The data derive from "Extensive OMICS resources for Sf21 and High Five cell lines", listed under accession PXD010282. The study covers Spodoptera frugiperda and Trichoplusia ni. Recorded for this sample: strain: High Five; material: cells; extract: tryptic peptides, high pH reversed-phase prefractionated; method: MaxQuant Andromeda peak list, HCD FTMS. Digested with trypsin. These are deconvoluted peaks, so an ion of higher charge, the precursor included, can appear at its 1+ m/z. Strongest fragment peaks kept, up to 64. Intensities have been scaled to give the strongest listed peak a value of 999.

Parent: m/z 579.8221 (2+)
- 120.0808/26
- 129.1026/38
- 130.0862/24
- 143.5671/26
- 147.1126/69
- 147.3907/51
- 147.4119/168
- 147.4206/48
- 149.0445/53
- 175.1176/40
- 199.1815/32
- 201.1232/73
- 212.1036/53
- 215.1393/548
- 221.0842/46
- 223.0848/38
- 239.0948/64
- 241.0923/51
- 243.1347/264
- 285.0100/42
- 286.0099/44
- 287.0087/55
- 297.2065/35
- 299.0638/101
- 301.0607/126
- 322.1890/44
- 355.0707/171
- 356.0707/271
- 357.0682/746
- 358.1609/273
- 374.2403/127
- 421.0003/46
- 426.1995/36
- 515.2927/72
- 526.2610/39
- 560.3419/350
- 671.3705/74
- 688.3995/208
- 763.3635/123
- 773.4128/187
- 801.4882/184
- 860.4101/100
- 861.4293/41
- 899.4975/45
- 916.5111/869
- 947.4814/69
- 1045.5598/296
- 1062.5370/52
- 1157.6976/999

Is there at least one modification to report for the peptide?
None to report.

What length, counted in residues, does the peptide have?
The peptide has 10 residues.

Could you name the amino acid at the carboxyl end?
Lysine, i.e. K.

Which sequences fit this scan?
LEDLQSVNLK (confidence 99%)

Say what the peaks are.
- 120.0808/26 unassigned
- 129.1026/38 y1-H2O
- 130.0862/24 y1-NH3
- 143.5671/26 unassigned
- 147.1126/69 y1
- 147.3907/51 unassigned
- 147.4119/168 unassigned
- 147.4206/48 unassigned
- 149.0445/53 unassigned
- 175.1176/40 unassigned
- 199.1815/32 unassigned
- 201.1232/73 unassigned
- 212.1036/53 unassigned
- 215.1393/548 a2
- 221.0842/46 unassigned
- 223.0848/38 unassigned
- 239.0948/64 unassigned
- 241.0923/51 unassigned
- 243.1347/264 b2
- 285.0100/42 unassigned
- 286.0099/44 unassigned
- 287.0087/55 unassigned
- 297.2065/35 unassigned
- 299.0638/101 unassigned
- 301.0607/126 unassigned
- 322.1890/44 unassigned
- 355.0707/171 unassigned
- 356.0707/271 unassigned
- 357.0682/746 unassigned
- 358.1609/273 b3
- 374.2403/127 y3
- 421.0003/46 unassigned
- 426.1995/36 unassigned
- 515.2927/72 unassigned
- 526.2610/39 unassigned
- 560.3419/350 y5
- 671.3705/74 y6-NH3
- 688.3995/208 y6
- 763.3635/123 unassigned
- 773.4128/187 unassigned
- 801.4882/184 y7
- 860.4101/100 unassigned
- 861.4293/41 unassigned
- 899.4975/45 unassigned
- 916.5111/869 y8
- 947.4814/69 unassigned
- 1045.5598/296 y9
- 1062.5370/52 unassigned
- 1157.6976/999 unassigned

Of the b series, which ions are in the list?
b2 and b3.

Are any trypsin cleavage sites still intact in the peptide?
Missed cleavages: none.

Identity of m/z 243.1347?
The peak at m/z 243.1347 belongs to b2, i.e. the first 2 residues (LE), charge 1+.

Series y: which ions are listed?
y1, y3, y5, y6, y7, y8 and y9.